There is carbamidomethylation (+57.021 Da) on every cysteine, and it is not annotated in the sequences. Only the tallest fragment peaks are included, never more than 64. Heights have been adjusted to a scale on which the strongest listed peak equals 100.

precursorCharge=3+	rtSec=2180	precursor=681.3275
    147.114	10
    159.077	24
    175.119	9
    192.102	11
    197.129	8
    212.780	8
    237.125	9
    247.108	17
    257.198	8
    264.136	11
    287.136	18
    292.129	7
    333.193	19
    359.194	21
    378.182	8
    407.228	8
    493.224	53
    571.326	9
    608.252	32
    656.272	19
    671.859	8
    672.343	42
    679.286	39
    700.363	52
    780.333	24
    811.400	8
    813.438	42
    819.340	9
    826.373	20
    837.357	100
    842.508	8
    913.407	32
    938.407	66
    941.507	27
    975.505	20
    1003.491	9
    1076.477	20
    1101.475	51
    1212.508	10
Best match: KKGEQEIQYTGTADCWK
Confidence in the match: 99%
PTMs: only the fixed ones | Theoretical neutral mass: 2040.9575 Da | Precursor mass error: +1.6 ppm | Intensity explained: 62% | From protein: ADP/ATP translocase (BN1205_001930, B9PRA8) | Measured neutral mass: 2040.961 Da | Stretches of unproven order: G3-Q5
Peak assignments: 147.114 is y1, 159.077 is TG internal, 257.198 is b2, 264.136 is QY-CO internal, 292.129 is QY internal, 333.193 is y2, 407.228 is b7^2+, 493.224 is y3, 571.326 is b5, 608.252 is y4, 679.286 is y5, 700.363 is b6, 780.333 is y6, 819.340 is y7-H2O, 837.357 is y7, 938.407 is y8, 941.507 is b8, 1101.475 is y9, 1212.508 is y10-NH3

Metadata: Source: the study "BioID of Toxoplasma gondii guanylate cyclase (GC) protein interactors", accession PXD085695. The sample analysed here came from Toxoplasma gondii RH. Conditions of this sample: strain: RH; material: tachyzoites (purified from human foreskin fibroblasts); treatment: biotin 160 µM; time: 18 h; medium: D10 medium on human foreskin fibroblasts; extract: streptavidin pull-down of biotinylated proteins, on-bead trypsin digest. Digestion protease: trypsin. The measurements were made on Q Exactive.